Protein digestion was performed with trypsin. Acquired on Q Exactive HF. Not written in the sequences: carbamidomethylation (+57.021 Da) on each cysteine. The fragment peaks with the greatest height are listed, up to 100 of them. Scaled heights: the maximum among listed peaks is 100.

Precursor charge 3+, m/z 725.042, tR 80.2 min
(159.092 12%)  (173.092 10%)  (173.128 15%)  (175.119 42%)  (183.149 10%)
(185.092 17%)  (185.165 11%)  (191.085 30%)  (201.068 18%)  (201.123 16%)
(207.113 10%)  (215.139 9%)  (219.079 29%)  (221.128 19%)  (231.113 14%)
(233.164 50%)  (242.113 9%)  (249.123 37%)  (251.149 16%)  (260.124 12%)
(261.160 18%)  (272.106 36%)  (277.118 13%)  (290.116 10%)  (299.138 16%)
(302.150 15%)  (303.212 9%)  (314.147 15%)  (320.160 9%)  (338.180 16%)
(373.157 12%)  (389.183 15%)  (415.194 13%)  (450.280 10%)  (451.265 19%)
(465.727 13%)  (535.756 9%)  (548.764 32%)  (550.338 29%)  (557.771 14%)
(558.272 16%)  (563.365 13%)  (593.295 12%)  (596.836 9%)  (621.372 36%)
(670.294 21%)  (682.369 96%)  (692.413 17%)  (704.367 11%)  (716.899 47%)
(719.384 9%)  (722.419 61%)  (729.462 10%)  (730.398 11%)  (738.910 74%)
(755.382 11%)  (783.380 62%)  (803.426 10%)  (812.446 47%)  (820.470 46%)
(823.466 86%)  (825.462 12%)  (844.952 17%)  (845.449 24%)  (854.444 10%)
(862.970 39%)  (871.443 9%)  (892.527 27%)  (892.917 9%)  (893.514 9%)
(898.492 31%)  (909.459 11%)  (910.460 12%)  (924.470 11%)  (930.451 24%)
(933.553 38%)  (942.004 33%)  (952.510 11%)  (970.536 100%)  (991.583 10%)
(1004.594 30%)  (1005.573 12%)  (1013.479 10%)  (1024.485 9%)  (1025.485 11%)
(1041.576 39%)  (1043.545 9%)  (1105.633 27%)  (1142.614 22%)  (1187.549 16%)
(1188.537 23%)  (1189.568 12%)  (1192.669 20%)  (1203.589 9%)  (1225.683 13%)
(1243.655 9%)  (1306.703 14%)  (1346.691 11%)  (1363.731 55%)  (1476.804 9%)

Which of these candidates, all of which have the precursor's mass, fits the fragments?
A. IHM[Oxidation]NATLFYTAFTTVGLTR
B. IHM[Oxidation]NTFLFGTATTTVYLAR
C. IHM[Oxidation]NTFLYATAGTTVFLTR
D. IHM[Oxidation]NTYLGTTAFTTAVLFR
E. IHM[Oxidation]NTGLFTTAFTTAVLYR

Candidate E: IHM[Oxidation]NTGLFTTAFTTAVLYR. Matched b and y ion counts: 2 for A, 5 for B, 2 for C, 2 for D and 17 for E.

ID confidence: 0.99
Peak identities:
y1	175.119
b2	251.149
int. TAF-18	302.150
int. TAF	320.160
y2	338.180
y3	451.265
b8^2	465.727
y4	550.338
b10-18^2	557.771
b10-17^2	558.272
b11-18^2	593.295
y5	621.372
b6	670.294
b7-64	719.384
y6	722.419
a7	755.382
b7	783.380
y7	823.466
b17-18^2	909.459
b8	930.451
y8-18	952.510
y8	970.536
b9-18	1013.479
y9	1041.576
y10	1142.614
b11	1203.589
y11	1243.655